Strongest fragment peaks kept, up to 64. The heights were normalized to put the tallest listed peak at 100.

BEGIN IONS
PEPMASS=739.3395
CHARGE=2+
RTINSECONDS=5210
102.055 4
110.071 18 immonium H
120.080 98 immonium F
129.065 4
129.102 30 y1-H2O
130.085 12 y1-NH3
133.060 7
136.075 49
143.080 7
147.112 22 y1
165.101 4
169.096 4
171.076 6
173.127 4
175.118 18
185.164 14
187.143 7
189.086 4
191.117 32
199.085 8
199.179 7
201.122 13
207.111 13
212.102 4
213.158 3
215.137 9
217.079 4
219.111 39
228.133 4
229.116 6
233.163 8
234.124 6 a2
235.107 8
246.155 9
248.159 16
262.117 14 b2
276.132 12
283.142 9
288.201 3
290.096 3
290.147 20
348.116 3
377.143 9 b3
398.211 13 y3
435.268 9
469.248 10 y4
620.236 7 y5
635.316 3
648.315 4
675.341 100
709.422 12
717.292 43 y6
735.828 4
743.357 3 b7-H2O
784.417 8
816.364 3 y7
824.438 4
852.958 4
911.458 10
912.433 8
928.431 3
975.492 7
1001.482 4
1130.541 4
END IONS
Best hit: NFDLTAVPC[+47.9847]ANHK - fairly confident
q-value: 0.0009 | Source protein: Acetyl-CoA carboxylase 2 (Acacb, E9Q4Z2) | Position in protein: 1497-1509 | Species: Mus musculus

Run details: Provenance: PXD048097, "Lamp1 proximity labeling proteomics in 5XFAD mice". Sample from Mus musculus. Sample details: treatment: proximity labeling with Lamp1 bait. Proteins were cut into peptides with trypsin. How were the spectra acquired? On Q Exactive, using HCD.